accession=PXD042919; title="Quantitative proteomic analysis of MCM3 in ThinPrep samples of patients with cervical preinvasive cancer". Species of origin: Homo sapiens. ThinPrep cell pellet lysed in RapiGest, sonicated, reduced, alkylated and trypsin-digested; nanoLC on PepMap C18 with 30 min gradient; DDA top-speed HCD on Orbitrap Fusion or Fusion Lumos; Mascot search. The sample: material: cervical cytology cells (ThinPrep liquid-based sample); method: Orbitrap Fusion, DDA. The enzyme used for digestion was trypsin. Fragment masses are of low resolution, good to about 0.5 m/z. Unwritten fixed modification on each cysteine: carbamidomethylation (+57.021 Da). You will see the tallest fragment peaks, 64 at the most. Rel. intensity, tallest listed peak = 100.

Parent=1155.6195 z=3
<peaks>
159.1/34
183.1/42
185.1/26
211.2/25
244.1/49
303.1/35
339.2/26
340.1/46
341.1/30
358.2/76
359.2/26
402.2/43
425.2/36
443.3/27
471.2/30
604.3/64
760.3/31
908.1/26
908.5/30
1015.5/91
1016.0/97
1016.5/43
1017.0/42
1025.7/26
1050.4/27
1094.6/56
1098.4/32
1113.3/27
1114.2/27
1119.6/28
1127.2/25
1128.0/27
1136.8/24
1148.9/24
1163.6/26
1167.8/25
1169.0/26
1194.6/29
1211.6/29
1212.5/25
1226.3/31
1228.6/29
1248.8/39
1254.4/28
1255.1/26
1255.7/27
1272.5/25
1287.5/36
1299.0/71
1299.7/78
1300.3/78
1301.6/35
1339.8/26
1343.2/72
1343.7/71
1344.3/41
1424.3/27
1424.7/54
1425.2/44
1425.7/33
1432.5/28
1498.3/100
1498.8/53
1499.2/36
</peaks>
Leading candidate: ENNIFYSPISITSALGMVLLGAKDNTAQQIKK
ID confidence: high, 90%
Modifications: none
Chemical formula: C154H254N40O48S
Monoisotopic mass: 3463.8385 Da
Mass error: -0.5 ppm
Intensity explained: 28%
Bonds covered: 10 of 31
Species: Homo sapiens
Residues the ladder does not order: E1-N2, P8-I9, S10-I11, T12-L15, G16-L20, G21-K32
Peak labels: 1301.6 is y12; 908.5 is y17++; 1094.6 is y21++; 1194.6 is y23++ +SI; 1299.7 is y25++ +PI; 1343.2 is y26++ +S; 1424.7 is y27++ +Y; 1498.3 is y28++ +F; 244.1 is b2 +EN; 358.2 is b3 +N; 471.2 is b4 +I; 340.1 is b3-H2O; 443.3 is a4; 359.2 is b3 13C